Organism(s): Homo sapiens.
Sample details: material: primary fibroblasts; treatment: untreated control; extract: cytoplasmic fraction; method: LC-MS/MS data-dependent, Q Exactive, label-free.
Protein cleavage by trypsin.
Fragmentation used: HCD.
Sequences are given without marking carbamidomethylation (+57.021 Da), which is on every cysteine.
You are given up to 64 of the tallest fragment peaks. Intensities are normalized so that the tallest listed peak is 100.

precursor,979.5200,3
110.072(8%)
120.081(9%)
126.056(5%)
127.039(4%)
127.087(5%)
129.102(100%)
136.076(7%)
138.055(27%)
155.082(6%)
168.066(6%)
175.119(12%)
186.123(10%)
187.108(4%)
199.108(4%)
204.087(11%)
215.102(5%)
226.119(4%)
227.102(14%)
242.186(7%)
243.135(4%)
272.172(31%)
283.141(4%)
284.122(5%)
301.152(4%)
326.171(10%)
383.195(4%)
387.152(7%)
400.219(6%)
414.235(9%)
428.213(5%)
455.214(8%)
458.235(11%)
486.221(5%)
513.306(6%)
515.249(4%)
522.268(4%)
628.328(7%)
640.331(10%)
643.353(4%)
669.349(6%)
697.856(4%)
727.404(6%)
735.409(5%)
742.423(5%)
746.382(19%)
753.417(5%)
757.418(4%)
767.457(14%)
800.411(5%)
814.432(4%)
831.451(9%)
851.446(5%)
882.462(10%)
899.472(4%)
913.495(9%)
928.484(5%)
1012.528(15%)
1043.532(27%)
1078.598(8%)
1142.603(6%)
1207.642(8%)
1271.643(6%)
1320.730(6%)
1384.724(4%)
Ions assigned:
ion	m/z
y(1)-H2O	129.102
b(4)-NH3^2+	199.108
b(2)	242.186
int. KGD	301.152
int. VPE	326.171
int. GDVD	387.152
int. KGDV	400.219
b(4)	414.235
int. PEVE	455.214
b(5)	513.306
y(9)^2+	522.268
b(6)	628.328
int. PEVEGK	640.331
b(7)	727.404
y(7)-CH4SO	767.457
b(8)	814.432
y(7)	831.451
y(16)^2+	899.472
b(9)	913.495
y(18)^2+	1012.528
y(9)	1043.532
y(10)-CH4SO	1078.598
y(10)	1142.603
y(11)-CH4SO	1207.642
y(11)	1271.643
y(12)-CH4SO	1320.730
y(12)	1384.724
Peptide call: IKGDVDVSVPEVEGKLEVPDM[+15.9949]NIRGPK
Assignment confidence: 0.99
Calculated monoisotopic mass: 2935.5325 Da | Cleavages seen: 13 of 26 | Protein match: Neuroblast differentiation-associated protein AHNAK (AHNAK, Q09666) | Location: 2467-2493 | Neutral mass: 2935.538 Da | Order not fixed by the main ion series: I1-K2, G3-D4, P10-E11, V12-K15, P19-D20, M21-K27